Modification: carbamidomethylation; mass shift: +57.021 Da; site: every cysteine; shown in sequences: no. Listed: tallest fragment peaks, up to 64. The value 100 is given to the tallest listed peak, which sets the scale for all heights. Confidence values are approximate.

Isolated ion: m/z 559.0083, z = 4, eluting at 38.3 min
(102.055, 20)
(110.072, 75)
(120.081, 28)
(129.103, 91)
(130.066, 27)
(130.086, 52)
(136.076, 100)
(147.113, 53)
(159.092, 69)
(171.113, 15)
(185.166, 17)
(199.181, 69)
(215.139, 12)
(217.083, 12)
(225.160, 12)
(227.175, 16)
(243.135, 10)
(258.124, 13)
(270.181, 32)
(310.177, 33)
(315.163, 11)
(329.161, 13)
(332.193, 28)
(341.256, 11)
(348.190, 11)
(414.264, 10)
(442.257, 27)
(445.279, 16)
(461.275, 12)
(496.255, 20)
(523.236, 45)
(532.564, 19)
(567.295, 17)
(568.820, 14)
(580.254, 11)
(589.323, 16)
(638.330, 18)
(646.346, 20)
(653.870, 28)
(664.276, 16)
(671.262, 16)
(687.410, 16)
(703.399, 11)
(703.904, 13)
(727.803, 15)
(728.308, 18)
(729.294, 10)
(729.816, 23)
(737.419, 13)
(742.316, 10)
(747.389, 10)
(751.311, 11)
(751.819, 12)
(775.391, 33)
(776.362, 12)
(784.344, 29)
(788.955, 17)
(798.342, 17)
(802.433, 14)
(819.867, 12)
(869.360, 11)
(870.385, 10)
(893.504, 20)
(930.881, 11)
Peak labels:
y1: 147.113
y2: 310.177
y3: 496.255
y4: 567.295
y5: 638.330
y6: 775.391
y12²⁺: 751.311
b2: 227.175
b13²⁺: 798.342
y1-H2O: 129.103
y1-NH3: 130.086
y12-H2O²⁺: 742.316
y15-NH3²⁺: 930.881
a2: 199.181
int. LE-CO: 215.139
int. LE: 243.135
int. AW: 258.124
int. AAW: 329.161
immonium E: 102.055
immonium H: 110.072
immonium Y: 136.076
immonium W: 159.092
y12²⁺ 13C: 751.819
Sequence: LLENYVIEQCTGHAAWYK and a potassium ion in place of a proton (+37.956 Da), position not fixed by the fragments (confidence 0.40)

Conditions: Species of origin: Salmo salar. Naive Atlantic salmon were challenged with the amoeba Paramoeba perurans, the cause of amoebic gill disease, and gill and serum were sampled from unchallenged controls and at 2, 3, 4, 7, 9, 11 and 14 days post-inoculation (four fish per timepoint). Label-free proteomics compared each timepoint with naive controls to characterise the early host immune response. This deposit holds serum runs only. Conditions of this sample: material: blood serum. Proteolysis: trypsin. Tandem mass spectra were obtained on Q Exactive by means of HCD fragmentation.